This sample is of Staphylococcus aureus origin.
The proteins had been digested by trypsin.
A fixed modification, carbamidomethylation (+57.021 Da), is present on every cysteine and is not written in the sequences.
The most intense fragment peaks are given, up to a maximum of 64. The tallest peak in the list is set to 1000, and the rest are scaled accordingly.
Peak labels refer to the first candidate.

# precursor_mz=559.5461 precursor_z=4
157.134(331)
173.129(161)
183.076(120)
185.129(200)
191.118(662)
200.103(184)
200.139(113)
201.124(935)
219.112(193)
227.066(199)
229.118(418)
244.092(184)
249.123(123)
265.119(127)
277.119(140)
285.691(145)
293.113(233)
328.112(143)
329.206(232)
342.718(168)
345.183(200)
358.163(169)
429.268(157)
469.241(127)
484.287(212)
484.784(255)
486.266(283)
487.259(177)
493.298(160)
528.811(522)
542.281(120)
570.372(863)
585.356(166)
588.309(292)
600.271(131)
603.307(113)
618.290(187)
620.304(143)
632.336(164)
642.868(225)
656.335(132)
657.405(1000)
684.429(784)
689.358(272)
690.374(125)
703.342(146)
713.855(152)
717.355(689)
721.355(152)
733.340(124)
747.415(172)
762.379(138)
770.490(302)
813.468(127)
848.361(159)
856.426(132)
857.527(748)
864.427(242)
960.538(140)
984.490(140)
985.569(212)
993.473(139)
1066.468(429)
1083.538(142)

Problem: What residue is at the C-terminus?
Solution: It is lysine (K).

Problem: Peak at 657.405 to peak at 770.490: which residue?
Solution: Observed difference: 113.085. Matching residue: leucine or isoleucine (L/I). Residue mass: 113.084.

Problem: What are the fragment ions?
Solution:
157.134	int(IA-CO)
173.129	int(SI-CO)
185.129	int(IA)
191.118	a2
200.103	int(AQ)
200.139	y3-NH3^2
201.124	int(SI)
219.112	b2
229.118	int(DI)
285.691	y5^2
329.206	y6^2
358.163	int(EDI)
429.268	y8^2
484.287	y9-H2O^2
484.784	y9-NH3^2
493.298	y9^2
528.811	y10^2
570.372	y5
585.356	y11^2
620.304	b6
642.868	y12^2
657.405	y6
703.342	b7-H2O
721.355	b7
733.340	b14^2
770.490	y7
857.527	y8
985.569	y9
1066.468	b10

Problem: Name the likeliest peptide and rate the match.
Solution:
#1 AFDKGTTTEDIAQSISPGLRK, 0.99

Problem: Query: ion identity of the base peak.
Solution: At m/z 657.405: y6, corresponding to the last 6 residues (SPGLRK), charge 1+.

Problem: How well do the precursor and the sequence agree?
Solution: The theoretical m/z is 559.5458, which gives an error of +0.5 ppm.